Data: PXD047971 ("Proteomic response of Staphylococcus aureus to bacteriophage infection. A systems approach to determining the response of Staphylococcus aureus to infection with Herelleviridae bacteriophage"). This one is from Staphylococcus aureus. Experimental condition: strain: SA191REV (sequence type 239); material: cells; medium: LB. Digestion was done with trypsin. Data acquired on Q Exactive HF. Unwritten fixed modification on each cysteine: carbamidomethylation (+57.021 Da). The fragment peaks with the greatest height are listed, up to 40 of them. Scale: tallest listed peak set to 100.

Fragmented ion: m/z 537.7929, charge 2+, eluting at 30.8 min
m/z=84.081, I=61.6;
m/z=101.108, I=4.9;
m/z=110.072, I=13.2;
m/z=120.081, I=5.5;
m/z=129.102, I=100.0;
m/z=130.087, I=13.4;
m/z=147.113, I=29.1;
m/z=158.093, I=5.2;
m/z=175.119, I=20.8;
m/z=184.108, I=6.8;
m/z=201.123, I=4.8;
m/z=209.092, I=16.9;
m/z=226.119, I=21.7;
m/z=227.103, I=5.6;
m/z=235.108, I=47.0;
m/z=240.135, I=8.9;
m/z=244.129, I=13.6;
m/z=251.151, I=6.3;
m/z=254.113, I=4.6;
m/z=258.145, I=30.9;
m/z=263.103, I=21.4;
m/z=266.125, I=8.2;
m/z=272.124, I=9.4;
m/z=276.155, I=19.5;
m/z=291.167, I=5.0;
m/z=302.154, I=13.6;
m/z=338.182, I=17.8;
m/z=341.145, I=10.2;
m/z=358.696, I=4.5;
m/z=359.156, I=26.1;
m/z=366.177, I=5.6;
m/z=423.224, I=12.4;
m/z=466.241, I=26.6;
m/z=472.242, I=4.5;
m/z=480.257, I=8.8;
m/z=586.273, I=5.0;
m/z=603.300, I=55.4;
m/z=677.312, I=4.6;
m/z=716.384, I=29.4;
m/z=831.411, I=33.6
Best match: KAVVAAEDSGK
Probability: 90%
Runners-up: n/a
Modifications: none
Elemental formula: C45H79N13O17
Mass error: -0.4 ppm
Cleavages seen: 3 of 10
Source protein: Uncharacterized protein SAV0968 (SAV0968, Q99VC2)
Protein's organism: Staphylococcus aureus
What each peak is:
| m/z | ion |
|---|---|
| 84.081 | imm. K-NH3 |
| 101.108 | a1 |
| 129.102 | y1-H2O |
| 130.087 | y1-NH3 |
| 147.113 | y1 |
| 291.167 | y3 |
| 677.312 | y7 |